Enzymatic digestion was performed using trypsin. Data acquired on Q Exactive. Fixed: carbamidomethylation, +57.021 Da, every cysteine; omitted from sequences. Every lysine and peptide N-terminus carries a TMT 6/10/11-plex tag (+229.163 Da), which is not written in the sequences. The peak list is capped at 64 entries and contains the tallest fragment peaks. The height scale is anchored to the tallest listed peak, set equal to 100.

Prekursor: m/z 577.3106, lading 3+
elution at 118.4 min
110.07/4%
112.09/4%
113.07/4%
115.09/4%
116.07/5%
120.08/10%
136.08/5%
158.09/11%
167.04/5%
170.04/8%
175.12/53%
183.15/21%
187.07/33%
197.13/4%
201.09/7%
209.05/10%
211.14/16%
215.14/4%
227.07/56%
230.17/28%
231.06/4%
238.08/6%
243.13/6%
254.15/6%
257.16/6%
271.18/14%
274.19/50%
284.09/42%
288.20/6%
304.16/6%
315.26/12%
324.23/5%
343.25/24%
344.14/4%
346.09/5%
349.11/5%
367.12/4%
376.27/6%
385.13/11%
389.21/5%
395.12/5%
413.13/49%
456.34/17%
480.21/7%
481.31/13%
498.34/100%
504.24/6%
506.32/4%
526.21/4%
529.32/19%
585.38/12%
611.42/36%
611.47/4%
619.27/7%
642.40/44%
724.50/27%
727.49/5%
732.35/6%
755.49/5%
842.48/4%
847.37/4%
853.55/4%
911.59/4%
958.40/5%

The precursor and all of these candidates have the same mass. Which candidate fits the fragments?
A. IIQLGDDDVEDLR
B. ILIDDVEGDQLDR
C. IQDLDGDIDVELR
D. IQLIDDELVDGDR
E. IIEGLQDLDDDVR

E, namely IIEGLQDLDDDVR.

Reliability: 0.99
Explained peaks: 175.12 [y1 +R] | 274.19 [y2 +V] | 389.21 [y3 +D] | 504.24 [y4 +D] | 619.27 [y5 +D] | 732.35 [y6 +L] | 847.37 [y7 +D] | 343.25 [b1 +I] | 456.34 [b2 +I] | 585.38 [b3 +E] | 642.40 [b4 +G] | 755.49 [b5 +L] | 158.09 [y1-17] | 257.16 [y2-17] | 958.40 [y8-17] | 315.26 [a1] | 727.49 [a5] | 344.14 [internal-DLD] | 346.09 [internal-DDD] | 112.09 [Imm-R-17] | 230.17 [intact tag]